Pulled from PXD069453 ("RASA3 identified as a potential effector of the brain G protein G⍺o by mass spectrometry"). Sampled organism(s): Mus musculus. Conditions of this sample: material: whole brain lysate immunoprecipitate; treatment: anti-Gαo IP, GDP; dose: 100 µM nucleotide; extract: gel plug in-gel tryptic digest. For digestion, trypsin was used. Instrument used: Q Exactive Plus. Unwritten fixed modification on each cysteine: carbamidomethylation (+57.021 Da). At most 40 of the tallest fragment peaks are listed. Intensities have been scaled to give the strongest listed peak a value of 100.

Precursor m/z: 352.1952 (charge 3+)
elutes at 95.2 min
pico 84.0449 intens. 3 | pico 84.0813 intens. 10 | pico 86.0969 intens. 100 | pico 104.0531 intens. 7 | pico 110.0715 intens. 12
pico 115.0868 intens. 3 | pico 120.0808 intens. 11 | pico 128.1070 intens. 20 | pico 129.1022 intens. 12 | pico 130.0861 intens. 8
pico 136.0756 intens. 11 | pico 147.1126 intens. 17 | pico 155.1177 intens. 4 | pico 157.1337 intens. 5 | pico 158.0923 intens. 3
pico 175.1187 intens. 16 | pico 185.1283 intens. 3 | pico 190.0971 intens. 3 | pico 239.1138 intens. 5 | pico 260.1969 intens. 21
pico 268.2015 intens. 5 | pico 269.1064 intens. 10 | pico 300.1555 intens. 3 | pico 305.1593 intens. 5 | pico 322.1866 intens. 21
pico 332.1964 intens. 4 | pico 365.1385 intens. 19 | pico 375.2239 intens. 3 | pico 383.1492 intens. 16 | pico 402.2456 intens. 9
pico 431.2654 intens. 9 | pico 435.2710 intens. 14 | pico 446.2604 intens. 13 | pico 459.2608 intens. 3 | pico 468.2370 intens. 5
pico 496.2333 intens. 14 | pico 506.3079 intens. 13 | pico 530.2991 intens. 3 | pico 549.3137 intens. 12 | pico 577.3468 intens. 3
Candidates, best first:
1. HMNLLADLK (99%)
Molecular formula: C46H79N13O13S
Calculated monoisotopic mass: 1053.5641 Da
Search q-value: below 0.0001
Protein: 3',5'-cyclic-AMP phosphodiesterase 4D (Pde4d, Q01063)
Location: 517-525
Precursor neutral mass: 1053.564 Da
Interpreted peaks:
147.1126  y1
260.1969  y2
375.2239  y3
446.2604  y4
459.2608  y8++
269.1064  b2
383.1492  b3
496.2333  b4
305.1593  b5++
129.1022  y1-H2O
130.0861  y1-NH3
365.1385  b3-H2O
468.2370  a4
157.1337  int. LA-CO
185.1283  int. LA
300.1555  int. LAD
84.0813  imm(K-NH3)
86.0969  imm(L/I)
104.0531  imm(M)
110.0715  imm(H)